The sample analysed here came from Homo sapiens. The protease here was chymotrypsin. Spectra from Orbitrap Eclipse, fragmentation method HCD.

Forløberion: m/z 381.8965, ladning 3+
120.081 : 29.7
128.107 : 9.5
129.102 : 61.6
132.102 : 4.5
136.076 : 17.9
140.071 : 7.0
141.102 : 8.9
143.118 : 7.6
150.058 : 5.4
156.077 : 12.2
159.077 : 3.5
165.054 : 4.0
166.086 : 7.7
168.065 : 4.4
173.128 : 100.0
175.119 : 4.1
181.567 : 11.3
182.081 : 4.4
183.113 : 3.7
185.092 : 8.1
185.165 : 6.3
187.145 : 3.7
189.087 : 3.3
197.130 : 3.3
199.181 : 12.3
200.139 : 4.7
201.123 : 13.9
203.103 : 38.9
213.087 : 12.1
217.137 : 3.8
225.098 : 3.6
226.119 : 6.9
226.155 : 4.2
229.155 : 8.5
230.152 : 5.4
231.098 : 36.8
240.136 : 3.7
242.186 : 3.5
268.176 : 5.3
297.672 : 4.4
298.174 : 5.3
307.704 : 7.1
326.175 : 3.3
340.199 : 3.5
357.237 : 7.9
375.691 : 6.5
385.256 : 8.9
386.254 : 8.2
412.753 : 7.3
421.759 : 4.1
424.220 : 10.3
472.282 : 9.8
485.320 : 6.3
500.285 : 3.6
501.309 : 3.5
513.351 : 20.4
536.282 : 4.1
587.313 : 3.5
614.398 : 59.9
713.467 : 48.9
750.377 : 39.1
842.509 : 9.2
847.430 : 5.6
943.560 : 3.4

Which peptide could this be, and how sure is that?
SITEVTKRPL
Estimated confidence: 99%
Could also be: none

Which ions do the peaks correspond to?
132.102 [y1] | 173.128 [a2] | 183.113 [b2-H2O] | 201.123 [b2] | 203.103 [TE-CO internal] | 213.087 [TE-H2O internal] | 229.155 [y2] | 230.152 [TK internal] | 231.098 [TE internal] | 307.704 [y5²⁺] | 357.237 [y6²⁺] | 385.256 [y3] | 386.254 [TKR internal] | 412.753 [y7-H2O²⁺] | 421.759 [y7²⁺] | 472.282 [y8²⁺] | 485.320 [VTKR internal] | 513.351 [y4] | 614.398 [y5] | 713.467 [y6] | 842.509 [y7] | 943.560 [y8]

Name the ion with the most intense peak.
m/z 173.128 is assigned as a2, that is, the first 2 residues (SI), charge 1+, minus CO.

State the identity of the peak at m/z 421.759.
The identity of the m/z 421.759 peak is y7²⁺: the last 7 residues (EVTKRPL), charge 2+.

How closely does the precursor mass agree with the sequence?
m/z calculated: 381.8959. Resulting error: +1.5 ppm.

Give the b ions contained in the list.
b2.